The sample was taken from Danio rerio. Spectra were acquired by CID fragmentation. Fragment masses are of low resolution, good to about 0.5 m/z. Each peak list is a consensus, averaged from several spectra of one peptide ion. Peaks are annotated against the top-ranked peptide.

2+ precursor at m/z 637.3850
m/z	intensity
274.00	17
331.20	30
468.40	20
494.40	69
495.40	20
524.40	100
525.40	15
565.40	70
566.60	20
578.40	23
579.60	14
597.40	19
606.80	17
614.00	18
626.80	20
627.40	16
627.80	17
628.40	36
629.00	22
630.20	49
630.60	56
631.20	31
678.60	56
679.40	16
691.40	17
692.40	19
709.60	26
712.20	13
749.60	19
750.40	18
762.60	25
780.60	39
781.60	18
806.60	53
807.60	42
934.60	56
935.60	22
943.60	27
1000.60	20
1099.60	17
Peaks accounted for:
331.20,y3 +GVR
494.40,y4 +Y
565.40,y5 +A
678.60,y6 +L
749.60,y7 +A
806.60,y8 +G
934.60,y10 +GA
524.40,y11^2 +I
468.40,b5
709.60,b8 +GAL
780.60,b9 +A
943.60,b10 +Y
1000.60,b11 +G
1099.60,b12 +V
578.40,b7-18
691.40,b8-18
762.60,b9-18
628.40,parent-18^2
495.40,y4 13C
566.60,y5 13C
679.40,y6 13C
781.60,b9 13C
935.60,y10 13C
Plausible peptides:
* LLIGAGALAYGVR, probability 0.99
Mods: none
Molecular formula: C59H100N16O15
Bonds covered: 10 of 12